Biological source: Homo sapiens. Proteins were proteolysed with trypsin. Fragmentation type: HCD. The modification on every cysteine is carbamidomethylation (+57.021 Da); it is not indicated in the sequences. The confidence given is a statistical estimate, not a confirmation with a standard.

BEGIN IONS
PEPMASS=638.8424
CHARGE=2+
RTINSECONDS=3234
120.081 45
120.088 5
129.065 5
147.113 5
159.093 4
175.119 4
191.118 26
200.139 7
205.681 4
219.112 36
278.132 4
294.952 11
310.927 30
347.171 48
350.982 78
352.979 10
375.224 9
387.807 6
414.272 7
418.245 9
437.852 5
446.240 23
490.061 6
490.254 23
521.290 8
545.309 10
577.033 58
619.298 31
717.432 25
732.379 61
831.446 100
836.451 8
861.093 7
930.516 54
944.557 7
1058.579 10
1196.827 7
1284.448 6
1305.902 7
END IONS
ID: FAQVVLQ[Deamidated]DLDK
Confidence: 0.99
Modified residues: deamidation on Q7
Chemical formula: C58H93N13O19
Species: Homo sapiens
Matched peaks:
831.446,y7
732.379,y6
930.516,y8
347.171,b3
120.081,immonium F
219.112,b2
619.298,y5
191.118,a2
490.254,y4
446.240,b4
545.309,b5
1058.579,y9
375.224,y3
418.245,a4
147.113,y1